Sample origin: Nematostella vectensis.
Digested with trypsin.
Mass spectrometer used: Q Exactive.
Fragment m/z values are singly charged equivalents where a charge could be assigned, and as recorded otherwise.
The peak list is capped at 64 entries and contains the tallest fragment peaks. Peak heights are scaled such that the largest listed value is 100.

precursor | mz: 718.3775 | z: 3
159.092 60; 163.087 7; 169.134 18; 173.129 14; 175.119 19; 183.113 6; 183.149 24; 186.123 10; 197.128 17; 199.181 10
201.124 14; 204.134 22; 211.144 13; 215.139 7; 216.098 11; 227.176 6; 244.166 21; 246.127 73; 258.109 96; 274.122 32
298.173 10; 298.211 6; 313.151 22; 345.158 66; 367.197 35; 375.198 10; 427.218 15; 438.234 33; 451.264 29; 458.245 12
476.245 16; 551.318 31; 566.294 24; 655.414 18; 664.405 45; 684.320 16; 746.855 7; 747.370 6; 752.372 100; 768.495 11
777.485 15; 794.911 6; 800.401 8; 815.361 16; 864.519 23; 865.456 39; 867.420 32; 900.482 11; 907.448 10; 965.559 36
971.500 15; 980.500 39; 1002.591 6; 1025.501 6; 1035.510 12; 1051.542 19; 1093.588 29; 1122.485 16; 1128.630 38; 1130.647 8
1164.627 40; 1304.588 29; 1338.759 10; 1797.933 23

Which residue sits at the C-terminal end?
Lysine, K.

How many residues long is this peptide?
Peptide length = 20 residues.

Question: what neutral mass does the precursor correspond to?
2152.111 Da. Working: subtract the proton mass 1.00728 from the m/z, then multiply by 3.

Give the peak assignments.
b3 258.109
y6 664.405
y10 1128.630
y9 965.559
y3 367.197
y4 438.234
y5 551.318
y8 864.519
y2 204.134
b8 815.361
internal PVTE 427.218
y7 777.485
y2-18 186.123
internal PVT 298.173
y12 1338.759
b10 1025.501
internal ILA 298.211

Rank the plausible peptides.
AADMPVTEPIYTSLILAYGK
Match probability: 99%